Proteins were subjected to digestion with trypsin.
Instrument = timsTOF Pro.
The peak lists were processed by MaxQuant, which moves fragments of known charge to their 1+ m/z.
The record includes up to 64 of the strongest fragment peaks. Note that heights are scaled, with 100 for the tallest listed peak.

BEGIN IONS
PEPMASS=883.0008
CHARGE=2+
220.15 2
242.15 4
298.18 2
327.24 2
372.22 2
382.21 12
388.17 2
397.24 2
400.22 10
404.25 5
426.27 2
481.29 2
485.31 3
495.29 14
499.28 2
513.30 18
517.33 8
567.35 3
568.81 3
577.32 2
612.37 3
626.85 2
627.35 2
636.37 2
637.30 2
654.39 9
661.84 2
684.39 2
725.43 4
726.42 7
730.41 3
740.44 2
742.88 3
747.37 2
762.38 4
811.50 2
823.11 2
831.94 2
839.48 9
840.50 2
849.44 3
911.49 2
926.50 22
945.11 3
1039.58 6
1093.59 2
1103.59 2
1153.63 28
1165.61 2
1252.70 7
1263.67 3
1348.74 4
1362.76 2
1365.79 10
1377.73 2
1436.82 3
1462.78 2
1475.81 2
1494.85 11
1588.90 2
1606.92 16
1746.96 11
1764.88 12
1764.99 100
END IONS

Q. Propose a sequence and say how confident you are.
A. SALGALVNLSNAHLGSIK
Estimated probability: 99%
Could also be: none

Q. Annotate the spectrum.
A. internal ALG 242.15, b5-H2O 382.21, b5 400.22, y4 404.25, a6 485.31, b6-H2O 495.29, b6 513.30, y5 517.33, y11-NH3^2 568.81, y11^2 577.32, b7 612.37, y12^2 626.85, y12^2 iso1 627.35, y6 654.39, y7 725.43, b8 726.42, a9 811.50, b9 839.48, y9 926.50, y10 1039.58, b12-H2O 1093.59, y11 1153.63, y12 1252.70, y13-NH3 1348.74, y13 1365.79, y14 1436.82, y15-H2O 1475.81, y16-H2O 1588.90, y16 1606.92, p 1764.99

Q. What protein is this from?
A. Proline-, glutamic acid- and leucine-rich protein 1 (Pelp1, Q9DBD5), residues 86 to 103.

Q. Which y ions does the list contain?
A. y4, y5, y6, y7, y9, y10, y11, y12, y13, y14 and y16.

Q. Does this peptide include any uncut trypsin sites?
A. The peptide contains none.